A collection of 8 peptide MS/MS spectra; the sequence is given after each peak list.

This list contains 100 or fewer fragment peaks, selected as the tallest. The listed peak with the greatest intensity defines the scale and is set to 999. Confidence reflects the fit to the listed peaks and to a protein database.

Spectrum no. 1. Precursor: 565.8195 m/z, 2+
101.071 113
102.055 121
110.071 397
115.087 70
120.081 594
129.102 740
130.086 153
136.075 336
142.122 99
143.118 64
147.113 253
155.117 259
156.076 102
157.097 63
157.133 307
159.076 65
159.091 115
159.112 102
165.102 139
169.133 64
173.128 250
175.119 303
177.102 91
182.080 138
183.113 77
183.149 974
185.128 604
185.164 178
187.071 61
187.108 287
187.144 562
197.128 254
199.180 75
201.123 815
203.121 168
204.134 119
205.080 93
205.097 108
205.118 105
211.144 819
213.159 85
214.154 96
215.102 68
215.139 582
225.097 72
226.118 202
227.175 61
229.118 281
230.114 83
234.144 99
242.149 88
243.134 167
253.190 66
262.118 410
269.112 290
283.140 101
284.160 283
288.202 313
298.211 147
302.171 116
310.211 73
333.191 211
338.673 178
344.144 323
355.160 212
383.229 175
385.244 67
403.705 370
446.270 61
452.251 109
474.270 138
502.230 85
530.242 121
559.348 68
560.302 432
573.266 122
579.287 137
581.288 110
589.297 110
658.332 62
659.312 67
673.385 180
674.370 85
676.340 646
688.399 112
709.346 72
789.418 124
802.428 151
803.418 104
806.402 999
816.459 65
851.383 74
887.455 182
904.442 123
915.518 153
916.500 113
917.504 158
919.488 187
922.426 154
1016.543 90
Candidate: LPLPQEFASK at M+1 - firm
Labelled peaks: y1 at 147.113; y2 at 234.144; y4 at 452.251; y5 at 581.288; y6 at 709.346; y7 at 806.402; y7^2+ at 403.705; y8 at 919.488; y9 at 1016.543; b2 at 211.144; y1-18 at 129.102; y1-17 at 130.086; a2 at 183.149; internal PQE at 355.160; internal PQEF at 502.230; internal PQEFA at 573.266; immonium Q at 101.071; immonium E at 102.055; immonium F at 120.081

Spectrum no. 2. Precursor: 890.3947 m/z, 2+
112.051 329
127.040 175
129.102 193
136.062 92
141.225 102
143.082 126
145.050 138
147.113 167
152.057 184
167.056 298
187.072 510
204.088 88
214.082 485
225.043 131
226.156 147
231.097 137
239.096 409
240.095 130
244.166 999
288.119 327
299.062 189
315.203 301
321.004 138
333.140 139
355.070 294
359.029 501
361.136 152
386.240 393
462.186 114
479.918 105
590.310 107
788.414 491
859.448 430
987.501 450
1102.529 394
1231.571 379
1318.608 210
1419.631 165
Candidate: SSGETSEN(deam)GAATETAAAPK - firm
Mass error: -3.2 ppm
Labelled peaks: y1 at 147.113; y2 at 244.166; y3 at 315.203; y4 at 386.240; y8 at 788.414; y9 at 859.448; y11 at 987.501; y12 at 1102.529; y13 at 1231.571; y14 at 1318.608; b4 at 361.136; b5 at 462.186; y1-18 at 129.102; y2-18 at 226.156; b3-18 at 214.082; a4 at 333.140; internal AA at 143.082; internal GE at 187.072; internal ET at 231.097; internal GET at 288.119

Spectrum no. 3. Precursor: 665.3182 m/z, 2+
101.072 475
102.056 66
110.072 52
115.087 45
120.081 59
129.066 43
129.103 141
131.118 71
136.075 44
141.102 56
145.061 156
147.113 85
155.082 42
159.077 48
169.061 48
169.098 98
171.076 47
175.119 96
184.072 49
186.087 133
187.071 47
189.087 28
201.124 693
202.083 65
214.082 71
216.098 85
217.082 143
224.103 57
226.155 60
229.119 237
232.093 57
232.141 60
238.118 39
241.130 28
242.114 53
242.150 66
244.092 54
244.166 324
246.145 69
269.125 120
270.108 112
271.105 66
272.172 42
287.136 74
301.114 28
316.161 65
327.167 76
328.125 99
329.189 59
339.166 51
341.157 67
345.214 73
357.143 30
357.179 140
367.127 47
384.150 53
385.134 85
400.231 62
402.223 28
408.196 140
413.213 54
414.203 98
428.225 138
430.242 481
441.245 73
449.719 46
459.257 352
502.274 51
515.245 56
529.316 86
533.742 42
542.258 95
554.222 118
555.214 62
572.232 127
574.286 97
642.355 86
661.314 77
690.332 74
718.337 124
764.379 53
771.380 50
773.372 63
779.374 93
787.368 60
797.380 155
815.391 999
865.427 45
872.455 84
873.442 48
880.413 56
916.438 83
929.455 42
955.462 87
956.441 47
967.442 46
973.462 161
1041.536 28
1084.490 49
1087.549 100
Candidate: DLQGTPGSN(deam)NTPK - good
Mass error: +0.8 ppm
Labelled peaks: y1 at 147.113; y2 at 244.166; y3 at 345.214; y4 at 459.257; y5 at 574.286; y6 at 661.314; y7 at 718.337; y8 at 815.391; y8^2+ at 408.196; y9 at 916.438; y10 at 973.462; b2 at 229.119; b3 at 357.179; b4 at 414.203; b5 at 515.245; y1-18 at 129.103; y2-18 at 226.155; y4-18 at 441.245; y8-18 at 797.380; y9-18^2+ at 449.719; y10-17 at 956.441; y11-17 at 1084.490; y11-18^2+ at 542.258; b3-18 at 339.166; a2 at 201.124; internal GS at 145.061; internal PG at 155.082; internal GT at 159.077; internal QG at 186.087; internal NT at 216.098; internal PGS-18 at 224.103; internal PGS at 242.114; internal LQ at 242.150; internal QGT-18 at 269.125; internal QGT at 287.136; internal PGSN(deam) at 357.143; internal PGSN(deam)NT at 572.232; immonium Q at 101.072

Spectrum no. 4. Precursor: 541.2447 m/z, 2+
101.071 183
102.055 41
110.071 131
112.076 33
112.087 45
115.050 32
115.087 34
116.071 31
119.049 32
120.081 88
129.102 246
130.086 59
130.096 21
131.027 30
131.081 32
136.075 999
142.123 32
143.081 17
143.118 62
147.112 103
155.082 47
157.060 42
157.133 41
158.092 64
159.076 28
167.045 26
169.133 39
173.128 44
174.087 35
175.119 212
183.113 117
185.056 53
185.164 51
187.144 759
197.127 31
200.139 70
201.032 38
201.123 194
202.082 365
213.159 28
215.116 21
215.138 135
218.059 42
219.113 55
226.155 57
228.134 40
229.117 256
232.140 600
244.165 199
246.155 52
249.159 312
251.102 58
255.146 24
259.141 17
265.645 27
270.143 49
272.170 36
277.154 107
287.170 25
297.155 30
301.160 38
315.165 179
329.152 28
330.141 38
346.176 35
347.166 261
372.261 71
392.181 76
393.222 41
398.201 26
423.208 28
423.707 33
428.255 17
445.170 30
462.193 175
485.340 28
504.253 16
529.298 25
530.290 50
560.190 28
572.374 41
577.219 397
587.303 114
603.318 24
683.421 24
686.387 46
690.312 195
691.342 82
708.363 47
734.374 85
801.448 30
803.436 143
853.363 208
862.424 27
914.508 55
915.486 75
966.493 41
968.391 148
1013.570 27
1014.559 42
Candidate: LDYIDDN(deam)GR - firm
Mass error: +2.3 ppm
Labelled peaks: y1 at 175.119; y2 at 232.140; y3 at 347.166; y4 at 462.193; y5 at 577.219; y7 at 853.363; y8 at 968.391; b2 at 229.117; b3 at 392.181; y1-17 at 158.092; y2-17 at 215.116; y3-17 at 330.141; y4-17 at 445.170; y5-17 at 560.190; a2 at 201.123; internal YI-28 at 249.159; internal YI at 277.154; immonium R-17 at 112.087; immonium Y at 136.075

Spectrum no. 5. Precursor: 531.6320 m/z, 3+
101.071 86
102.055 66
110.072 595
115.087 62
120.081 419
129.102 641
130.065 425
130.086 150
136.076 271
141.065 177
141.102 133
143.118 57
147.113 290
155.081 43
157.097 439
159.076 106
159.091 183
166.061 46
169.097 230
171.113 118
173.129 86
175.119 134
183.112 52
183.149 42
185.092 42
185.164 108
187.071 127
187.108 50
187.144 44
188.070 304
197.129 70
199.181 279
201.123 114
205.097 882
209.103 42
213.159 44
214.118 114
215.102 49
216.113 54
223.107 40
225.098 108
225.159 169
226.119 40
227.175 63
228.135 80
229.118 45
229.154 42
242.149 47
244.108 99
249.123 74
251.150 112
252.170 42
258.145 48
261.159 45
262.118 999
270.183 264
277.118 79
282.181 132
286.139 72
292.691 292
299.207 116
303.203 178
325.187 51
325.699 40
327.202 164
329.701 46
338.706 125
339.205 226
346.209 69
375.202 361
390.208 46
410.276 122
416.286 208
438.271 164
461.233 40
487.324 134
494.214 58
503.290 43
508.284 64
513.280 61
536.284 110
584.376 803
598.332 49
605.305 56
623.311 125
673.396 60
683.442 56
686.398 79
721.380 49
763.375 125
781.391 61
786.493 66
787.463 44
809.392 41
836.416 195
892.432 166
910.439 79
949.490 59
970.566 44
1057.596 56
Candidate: ADVIHSWTVPALGVK - firm
Mass error: +1.2 ppm
Labelled peaks: y1 at 147.113; y3 at 303.203; y4 at 416.286; y5 at 487.324; y6 at 584.376; y6^2+ at 292.691; y7 at 683.442; y9 at 970.566; y10 at 1057.596; b2 at 187.071; b3 at 286.139; b5 at 536.284; b6 at 623.311; b7 at 809.392; b8 at 910.439; y1-18 at 129.102; y1-17 at 130.086; y2-17 at 229.154; b6-18 at 605.305; b8-18 at 892.432; a2 at 159.076; a3 at 258.145; a5 at 508.284; internal ALG at 242.149; internal LGV at 270.183; internal PAL at 282.181; internal PALG at 339.205; internal PALGV at 438.271; immonium H at 110.072; immonium W at 159.091

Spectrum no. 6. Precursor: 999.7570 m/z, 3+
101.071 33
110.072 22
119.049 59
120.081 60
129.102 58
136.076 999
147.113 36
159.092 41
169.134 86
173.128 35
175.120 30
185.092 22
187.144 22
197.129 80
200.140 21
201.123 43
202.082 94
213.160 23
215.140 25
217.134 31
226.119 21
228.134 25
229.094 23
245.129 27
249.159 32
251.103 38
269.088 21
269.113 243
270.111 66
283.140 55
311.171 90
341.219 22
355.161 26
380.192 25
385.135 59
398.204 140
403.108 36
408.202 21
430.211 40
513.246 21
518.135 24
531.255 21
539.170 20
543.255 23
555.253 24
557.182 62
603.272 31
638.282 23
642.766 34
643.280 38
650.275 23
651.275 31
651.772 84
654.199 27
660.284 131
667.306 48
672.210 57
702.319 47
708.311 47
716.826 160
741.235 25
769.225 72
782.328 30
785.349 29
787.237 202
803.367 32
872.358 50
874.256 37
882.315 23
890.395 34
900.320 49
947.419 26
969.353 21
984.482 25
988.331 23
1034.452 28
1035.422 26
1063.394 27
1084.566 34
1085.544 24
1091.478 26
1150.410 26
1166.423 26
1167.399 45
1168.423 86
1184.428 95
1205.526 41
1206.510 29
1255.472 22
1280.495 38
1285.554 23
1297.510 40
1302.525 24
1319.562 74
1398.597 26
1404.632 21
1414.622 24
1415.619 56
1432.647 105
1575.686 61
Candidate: FPGQTGNTSGSGNNLPVNSPGDN(deam)GDDDLYS - good
Mass error: -1.7 ppm
Labelled peaks: y2 at 269.113; y11 at 1168.423; y12 at 1255.472; b2 at 245.129; b4 at 430.211; b5 at 531.255; b7 at 702.319; b8 at 803.367; b9 at 890.395; b10 at 947.419; b11 at 1034.452; b12 at 1091.478; b13 at 1205.526; b14 at 1319.562; b15 at 1432.647; y2-18 at 251.103; y11-18 at 1150.410; b5-18 at 513.246; b8-18 at 785.349; b14-17 at 1302.525; b15-18 at 1414.622; b15-17 at 1415.619; a2 at 217.134; internal GSG at 202.082; internal PGQ at 283.140; internal PVN at 311.171; internal PGDN(deam) at 385.135; internal PVNS at 398.204; internal DN(deam)GD at 403.108; internal PGQTGN at 555.253; internal PGDN(deam)GD at 557.182; immonium Q at 101.071; immonium F at 120.081; immonium Y at 136.076

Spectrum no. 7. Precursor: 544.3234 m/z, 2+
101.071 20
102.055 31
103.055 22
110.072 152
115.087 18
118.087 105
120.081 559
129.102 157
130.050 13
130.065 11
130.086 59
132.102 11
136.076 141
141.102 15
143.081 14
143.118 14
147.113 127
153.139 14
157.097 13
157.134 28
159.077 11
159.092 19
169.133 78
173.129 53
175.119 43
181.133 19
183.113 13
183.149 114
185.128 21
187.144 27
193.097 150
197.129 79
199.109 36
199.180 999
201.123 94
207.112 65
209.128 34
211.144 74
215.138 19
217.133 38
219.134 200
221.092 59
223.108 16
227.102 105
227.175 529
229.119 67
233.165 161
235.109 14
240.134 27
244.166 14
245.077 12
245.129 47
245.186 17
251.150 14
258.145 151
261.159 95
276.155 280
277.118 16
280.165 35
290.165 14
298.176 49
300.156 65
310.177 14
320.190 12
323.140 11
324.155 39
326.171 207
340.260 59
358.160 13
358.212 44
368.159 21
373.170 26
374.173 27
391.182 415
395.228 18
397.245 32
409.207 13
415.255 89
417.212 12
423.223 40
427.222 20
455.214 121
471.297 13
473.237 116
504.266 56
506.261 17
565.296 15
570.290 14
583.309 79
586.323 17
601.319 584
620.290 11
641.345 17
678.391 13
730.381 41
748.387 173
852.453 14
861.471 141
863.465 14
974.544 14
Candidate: LILFPIN(deam)EK - firm
Mass error: -0.2 ppm
Labelled peaks: y1 at 147.113; y2 at 276.155; y3 at 391.182; y4 at 504.266; y5 at 601.319; y6 at 748.387; y7 at 861.471; b2 at 227.175; b3 at 340.260; y1-18 at 129.102; y1-17 at 130.086; y2-18 at 258.145; y3-18 at 373.170; y5-18 at 583.309; y6-18 at 730.381; a2 at 199.180; internal PI-28 at 183.149; internal IN(deam)-28 at 201.123; internal PI at 211.144; internal FP-28 at 217.133; internal IN(deam) at 229.119; internal LF-28 at 233.165; internal N(deam)E at 245.077; internal FP at 245.129; internal LF at 261.159; internal PIN(deam) at 326.171; internal IN(deam)E at 358.160; internal LFP at 358.212; internal PIN(deam)E at 455.214; internal ILFP at 471.297; internal FPIN(deam) at 473.237; immonium E at 102.055; immonium F at 120.081

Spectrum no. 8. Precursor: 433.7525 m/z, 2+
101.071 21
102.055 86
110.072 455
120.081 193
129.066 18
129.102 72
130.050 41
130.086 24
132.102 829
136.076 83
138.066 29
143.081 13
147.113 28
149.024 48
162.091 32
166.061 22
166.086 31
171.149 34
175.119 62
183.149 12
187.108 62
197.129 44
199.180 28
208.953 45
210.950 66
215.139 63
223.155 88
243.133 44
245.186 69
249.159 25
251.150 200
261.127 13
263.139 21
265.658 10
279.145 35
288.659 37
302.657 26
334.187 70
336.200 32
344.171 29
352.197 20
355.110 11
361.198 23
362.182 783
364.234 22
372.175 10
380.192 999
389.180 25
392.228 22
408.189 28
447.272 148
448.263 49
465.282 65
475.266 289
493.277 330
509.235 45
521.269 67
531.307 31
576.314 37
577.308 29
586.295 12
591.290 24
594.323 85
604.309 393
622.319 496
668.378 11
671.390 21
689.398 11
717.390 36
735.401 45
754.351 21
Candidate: EIHIELI - good
Mass error: -0.5 ppm
Labelled peaks: y1 at 132.102; y2 at 245.186; b2 at 243.133; b3 at 380.192; b4 at 493.277; b5 at 622.319; b6 at 735.401; b3-18 at 362.182; b4-18 at 475.266; b5-18 at 604.309; b5-18^2+ at 302.657; b6-18 at 717.390; a1 at 102.055; a2 at 215.139; a3 at 352.197; a4 at 465.282; a5 at 594.323; internal IH-28 at 223.155; internal IH at 251.150; internal IHI at 364.234; immonium H at 110.072

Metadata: This one is from Drosophila melanogaster. The peptides come from proteins digested with trypsin. How were the spectra acquired? On Q Exactive, using HCD.